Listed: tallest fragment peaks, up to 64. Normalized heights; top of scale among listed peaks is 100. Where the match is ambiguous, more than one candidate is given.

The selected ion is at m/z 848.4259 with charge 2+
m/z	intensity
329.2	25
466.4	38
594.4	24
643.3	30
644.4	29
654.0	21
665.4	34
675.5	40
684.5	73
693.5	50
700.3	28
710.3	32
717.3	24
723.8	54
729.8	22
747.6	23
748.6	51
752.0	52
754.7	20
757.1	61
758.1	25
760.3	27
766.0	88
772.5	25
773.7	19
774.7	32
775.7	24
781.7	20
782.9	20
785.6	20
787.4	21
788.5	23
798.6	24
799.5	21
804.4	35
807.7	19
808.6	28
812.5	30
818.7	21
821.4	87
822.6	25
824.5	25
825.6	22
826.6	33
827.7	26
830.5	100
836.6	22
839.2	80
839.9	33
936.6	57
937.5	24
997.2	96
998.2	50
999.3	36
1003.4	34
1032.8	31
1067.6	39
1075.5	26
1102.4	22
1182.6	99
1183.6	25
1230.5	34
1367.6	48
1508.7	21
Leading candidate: [Gln->pyro-Glu]-QLKIKVQDMDGQYF
Assignment confidence: 99%
Runners-up: none
Formula: C77H118N18O23S; Precursor error: +2.0 ppm; Intensity explained: 41%; Bond coverage: 9 of 13; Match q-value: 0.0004; Protein: Desmocollin-2 (DSC2, Q02487); Taxon: Homo sapiens; Precursor neutral mass: 1694.837 Da
Assigned peaks:
m/z 1182.6: b10
m/z 766.0: b13(2+)
m/z 821.4: b7
m/z 839.2: parent-H2O(2+)
m/z 684.5: b12(2+)
m/z 936.6: b8
m/z 693.5: b6
m/z 1367.6: b12
m/z 675.5: b6-H2O
m/z 1067.6: b9
m/z 466.4: b4
m/z 665.4: a6
m/z 1230.5: y10
m/z 1003.4: y8
m/z 760.3: y6
m/z 822.6: b7 isotope
m/z 329.2: y2
m/z 1183.6: b10 isotope
m/z 937.5: b8 isotope
m/z 594.4: b5
m/z 1102.4: y9

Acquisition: Species sampled: Homo sapiens. Experimental condition: method: Orbitrap Fusion Lumos, chymotrypsin digest, CID. The enzyme used for digestion was chymotrypsin. Fragmentation was done with CID. Fragment tolerance: 0.5 m/z.